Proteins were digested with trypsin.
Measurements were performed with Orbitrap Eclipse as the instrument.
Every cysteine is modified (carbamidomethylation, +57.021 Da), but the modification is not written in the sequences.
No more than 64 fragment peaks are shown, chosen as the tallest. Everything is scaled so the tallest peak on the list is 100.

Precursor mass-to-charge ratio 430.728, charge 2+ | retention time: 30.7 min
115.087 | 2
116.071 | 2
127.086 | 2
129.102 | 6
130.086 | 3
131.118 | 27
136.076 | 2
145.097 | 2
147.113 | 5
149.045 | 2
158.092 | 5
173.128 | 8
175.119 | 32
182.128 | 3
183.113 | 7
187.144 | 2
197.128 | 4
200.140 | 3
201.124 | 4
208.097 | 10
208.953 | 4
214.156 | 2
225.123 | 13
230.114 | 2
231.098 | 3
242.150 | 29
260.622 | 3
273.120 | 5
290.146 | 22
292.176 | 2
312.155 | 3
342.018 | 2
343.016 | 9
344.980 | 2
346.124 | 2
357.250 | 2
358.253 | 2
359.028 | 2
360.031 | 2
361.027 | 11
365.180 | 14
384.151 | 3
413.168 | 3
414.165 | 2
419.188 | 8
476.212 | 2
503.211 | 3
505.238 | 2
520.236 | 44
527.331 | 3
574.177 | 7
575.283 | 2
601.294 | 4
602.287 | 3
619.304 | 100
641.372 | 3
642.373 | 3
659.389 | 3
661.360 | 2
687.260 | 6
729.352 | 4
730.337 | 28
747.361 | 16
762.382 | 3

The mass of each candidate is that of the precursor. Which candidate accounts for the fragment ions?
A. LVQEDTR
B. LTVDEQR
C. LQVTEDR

C, i.e. LQVTEDR.

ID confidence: almost certain, 99%
Peak annotations:
  175.119 y1 +R
  290.146 y2 +D
  419.188 y3 +E
  520.236 y4 +T
  260.622 y4(2+)
  619.304 y5 +V
  747.361 y6 +Q
  242.150 b2 +LQ
  158.092 y1-NH3
  273.120 y2-NH3
  503.211 y4-NH3
  601.294 y5-H2O
  729.352 y6-H2O
  730.337 y6-NH3
  365.180 y6-H2O(2+)
  225.123 b2-NH3
  214.156 a2
  173.128 int VT-CO
  183.113 int VT-H2O
  201.124 int VT
  231.098 int TE
  346.124 int TED